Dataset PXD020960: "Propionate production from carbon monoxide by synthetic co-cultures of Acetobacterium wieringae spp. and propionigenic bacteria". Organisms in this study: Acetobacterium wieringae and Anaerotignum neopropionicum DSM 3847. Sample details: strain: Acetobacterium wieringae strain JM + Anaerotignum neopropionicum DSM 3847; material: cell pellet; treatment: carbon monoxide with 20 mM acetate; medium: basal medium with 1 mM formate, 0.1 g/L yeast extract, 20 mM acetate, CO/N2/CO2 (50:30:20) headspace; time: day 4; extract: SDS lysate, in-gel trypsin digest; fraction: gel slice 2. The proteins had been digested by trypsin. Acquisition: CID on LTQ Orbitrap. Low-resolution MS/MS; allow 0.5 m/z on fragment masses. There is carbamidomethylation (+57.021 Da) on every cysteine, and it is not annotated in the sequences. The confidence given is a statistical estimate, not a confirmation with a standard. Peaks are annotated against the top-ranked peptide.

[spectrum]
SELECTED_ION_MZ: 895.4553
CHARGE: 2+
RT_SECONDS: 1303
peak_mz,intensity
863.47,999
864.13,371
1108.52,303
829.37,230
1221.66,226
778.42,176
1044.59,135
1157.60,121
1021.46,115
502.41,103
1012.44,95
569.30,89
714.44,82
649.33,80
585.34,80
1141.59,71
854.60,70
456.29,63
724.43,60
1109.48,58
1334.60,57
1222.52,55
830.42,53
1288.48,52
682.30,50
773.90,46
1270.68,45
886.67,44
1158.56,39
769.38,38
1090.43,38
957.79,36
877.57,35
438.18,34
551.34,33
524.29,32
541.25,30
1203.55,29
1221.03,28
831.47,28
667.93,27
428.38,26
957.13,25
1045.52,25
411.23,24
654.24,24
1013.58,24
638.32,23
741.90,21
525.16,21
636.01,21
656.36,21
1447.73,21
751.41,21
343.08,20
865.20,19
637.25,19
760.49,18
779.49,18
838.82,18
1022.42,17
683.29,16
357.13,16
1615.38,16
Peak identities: 1108.52: y(9) | 829.37: y(14)-H2O²⁺ | 1221.66: y(10) | 778.42: y(6) | 1021.46: y(8) | 502.41: y(4) | 1012.44: b(10) | 569.30: b(6) | 649.33: y(5) | 1141.59: b(11) | 456.29: b(5) | 724.43: y(12)²⁺ | 1109.48: y(9) 13C | 1334.60: y(11) | 1222.52: y(10) 13C | 1288.48: b(12) | 682.30: b(7) | 773.90: y(13)²⁺ | 1270.68: b(12)-H2O | 886.67: precursor-H2O²⁺ | 769.38: b(8) | 1090.43: y(9)-H2O | 438.18: b(5)-H2O | 551.34: b(6)-H2O | 541.25: a(6) | 1203.55: y(10)-H2O | 667.93: y(11)²⁺ | 428.38: a(5) | 1013.58: b(10) 13C | 1447.73: y(12) | 751.41: b(8)-H2O | 343.08: b(4) | 779.49: y(6) 13C | 1022.42: y(8) 13C | 683.29: b(7) 13C
Candidate: GGEVLILSKDEM[Oxidation]PTER
Conf.: 0.99
Modifications: oxidation on M12 | Formula: C75H128N20O28S | Calculated monoisotopic mass: 1788.8928 Da | Precursor error: +1.8 ppm | Explained intensity: 50% | Bond coverage: 9 of 15 | Protein match: Uncharacterized protein (FXB42_13325, A0A5D0WKW6) | Precursor neutral mass: 1788.896 Da | Residues whose order the peaks leave open: G1-E3, K9-D10, P13-R16